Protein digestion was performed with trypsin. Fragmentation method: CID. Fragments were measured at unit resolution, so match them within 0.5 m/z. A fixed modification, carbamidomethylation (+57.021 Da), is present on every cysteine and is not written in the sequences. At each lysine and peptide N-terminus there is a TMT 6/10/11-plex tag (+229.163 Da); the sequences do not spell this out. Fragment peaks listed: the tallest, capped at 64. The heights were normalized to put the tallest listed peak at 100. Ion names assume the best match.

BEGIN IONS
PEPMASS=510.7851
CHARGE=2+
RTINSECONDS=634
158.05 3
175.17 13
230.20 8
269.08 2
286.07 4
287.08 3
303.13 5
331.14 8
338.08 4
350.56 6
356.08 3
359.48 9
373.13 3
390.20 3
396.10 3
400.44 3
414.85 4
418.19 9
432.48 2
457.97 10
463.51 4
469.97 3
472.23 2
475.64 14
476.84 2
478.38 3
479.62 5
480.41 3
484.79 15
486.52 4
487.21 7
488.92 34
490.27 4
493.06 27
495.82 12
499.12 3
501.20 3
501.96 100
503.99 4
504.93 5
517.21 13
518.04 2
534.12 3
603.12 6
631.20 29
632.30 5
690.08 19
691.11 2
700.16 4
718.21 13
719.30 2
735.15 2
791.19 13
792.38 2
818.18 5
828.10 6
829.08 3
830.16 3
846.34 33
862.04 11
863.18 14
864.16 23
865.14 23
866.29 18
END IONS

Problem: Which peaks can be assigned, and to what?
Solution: 158.05 (y1-NH3), 175.17 (y1), 286.07 (y2-NH3), 331.14 (b1), 373.13 (y3-NH3), 418.19 (b2), 487.21 (y4-NH3), 488.92 (a3), 499.12 (b3-H2O), 501.96 (prec-H2O^2), 517.21 (b3), 518.04 (b3+i), 631.20 (b4), 632.30 (b4+i), 690.08 (y6), 691.11 (y6+i), 718.21 (b5), 719.30 (b5+i), 846.34 (b6)

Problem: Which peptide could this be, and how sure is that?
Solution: TSVNSQR (secure)

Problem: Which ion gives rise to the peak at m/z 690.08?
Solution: The peak at m/z 690.08 is assigned to y6, which represents the last 6 residues (SVNSQR), charge 1+.